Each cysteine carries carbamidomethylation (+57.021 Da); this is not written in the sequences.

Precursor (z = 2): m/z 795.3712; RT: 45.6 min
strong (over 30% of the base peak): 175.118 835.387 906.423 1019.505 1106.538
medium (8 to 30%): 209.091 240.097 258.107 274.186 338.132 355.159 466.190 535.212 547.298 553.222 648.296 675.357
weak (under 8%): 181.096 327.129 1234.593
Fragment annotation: 175.12 = y1 +R, 274.19 = y2 +V, 547.30 = y4 +CL, 675.36 = y5 +Q, 835.39 = y6 +C, 906.42 = y7 +A, 1019.51 = y8 +L, 1106.54 = y9 +S, 1234.59 = y10 +Q, 209.09 = b2-H2O, 338.13 = b3-H2O, 466.19 = b4-H2O, 553.22 = b5-H2O, 240.10 = EQ-H2O internal, 258.11 = EQ internal, 355.16 = PEQ internal
Possible sequences:
* EPEQSLACQCLVR | confident
Elemental formula: C64H108N20O23S2 | Calculated mass: 1588.7338 Da | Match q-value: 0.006 | Order not shown by the fragments: E1-E3, C10-L11

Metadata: The sample analysed here came from Homo sapiens. Conditions of this sample: material: dental calculus. The proteins had been digested by trypsin. The instrument in this experiment was Q Exactive.